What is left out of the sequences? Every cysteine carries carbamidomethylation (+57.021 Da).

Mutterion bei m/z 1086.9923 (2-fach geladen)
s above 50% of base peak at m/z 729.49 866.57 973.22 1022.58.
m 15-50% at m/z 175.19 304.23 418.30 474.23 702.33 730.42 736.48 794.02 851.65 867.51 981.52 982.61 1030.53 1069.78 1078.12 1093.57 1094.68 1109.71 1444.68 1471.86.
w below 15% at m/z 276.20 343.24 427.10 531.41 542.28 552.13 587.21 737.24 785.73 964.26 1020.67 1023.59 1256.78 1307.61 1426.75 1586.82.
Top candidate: IN[Deamidated]NEDN[Deamidated]SQFKDHPTLNER
Conf.: likely
Alternatives: INN[Deamidated]EDN[Deamidated]SQFKDHPTLNER - long shot
These differ only in where the modification sits.
From protein: Serine/threonine-protein kinase tousled-like 1 (TLK1, Q9UKI8); Observed mass: 2171.970 Da
Annotated peaks for the first candidate: y1+ 175.19, y2+ 304.23, b3+ 343.24, y3+ 418.30, y4+ 531.41, b5+ 587.21, b6+ 702.33, y6+ 729.49, y6+ isotope 730.42, y12++ 736.48, y13++ 794.02, y14++ 851.65, y7+ 866.57, y7+ isotope 867.51, y16++ 973.22, y8+ 981.52, y8+ isotope 982.61, y17++ 1030.53, precursor-H2O++ 1078.12, y9+ 1109.71, y10+ 1256.78, b11+ 1307.61, b12-H2O+ 1426.75, b12+ 1444.68, y12+ 1471.86, y13+ 1586.82

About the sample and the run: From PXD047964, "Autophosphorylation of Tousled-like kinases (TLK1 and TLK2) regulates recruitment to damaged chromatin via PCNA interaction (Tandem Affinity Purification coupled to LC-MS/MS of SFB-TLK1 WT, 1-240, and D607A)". Sample organism: Homo sapiens. Recorded for this sample: strain: HEK293T; material: cells; treatment: tandem affinity purification with SFB-TLK1 bait; extract: streptavidin and S-protein affinity purified complexes. The protein sample was treated with trypsin for digestion. What were the spectra measured on? Orbitrap Fusion Lumos. Fragments were measured at unit resolution, so match them within 0.5 m/z.